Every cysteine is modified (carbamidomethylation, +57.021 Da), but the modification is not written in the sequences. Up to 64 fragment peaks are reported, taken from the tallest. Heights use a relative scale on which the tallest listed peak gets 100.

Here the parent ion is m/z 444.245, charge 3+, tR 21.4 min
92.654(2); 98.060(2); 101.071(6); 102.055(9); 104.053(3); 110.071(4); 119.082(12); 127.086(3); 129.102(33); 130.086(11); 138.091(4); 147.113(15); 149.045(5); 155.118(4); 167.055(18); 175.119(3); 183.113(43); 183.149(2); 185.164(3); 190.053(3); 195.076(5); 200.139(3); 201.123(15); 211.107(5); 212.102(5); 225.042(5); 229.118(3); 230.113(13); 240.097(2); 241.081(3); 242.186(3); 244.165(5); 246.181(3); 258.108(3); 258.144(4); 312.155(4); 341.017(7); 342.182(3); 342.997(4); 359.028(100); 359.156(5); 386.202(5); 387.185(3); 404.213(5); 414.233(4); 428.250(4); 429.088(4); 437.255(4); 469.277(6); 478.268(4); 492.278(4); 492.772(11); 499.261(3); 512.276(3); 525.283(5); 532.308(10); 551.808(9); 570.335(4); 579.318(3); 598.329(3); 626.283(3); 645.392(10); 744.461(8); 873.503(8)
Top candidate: EVTQEVIKQEK (very strong)
Modifications: none; Elemental formula: C57H99N15O21; Calculated monoisotopic mass: 1329.7140 Da; Matched intensity: 38%; Bond coverage: 7 of 10; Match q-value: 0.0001; Organism: Sparus aurata; Order not shown by the fragments: E1-V2, T3-Q4, Q9-E10
Annotated peaks:
147.113 → y1
404.213 → y3
532.308 → y4
645.392 → y5
744.461 → y6
873.503 → y7
437.255 → y7++
551.808 → y9++
229.118 → b2
129.102 → y1-H2O
130.086 → y1-NH3
258.144 → y2-H2O
386.202 → y3-H2O
387.185 → y3-NH3
428.250 → y7-H2O++
492.278 → y8-H2O++
492.772 → y8-NH3++
211.107 → b2-H2O
312.155 → b3-H2O
102.055 → a1
201.123 → a2
359.156 → internal-TQE
101.071 → Q immonium

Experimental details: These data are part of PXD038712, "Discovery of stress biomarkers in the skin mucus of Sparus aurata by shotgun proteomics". Source organism: Sparus aurata. Experimental condition: material: skin mucus; treatment: hypoxia. Protease used: trypsin. The data come from Q Exactive.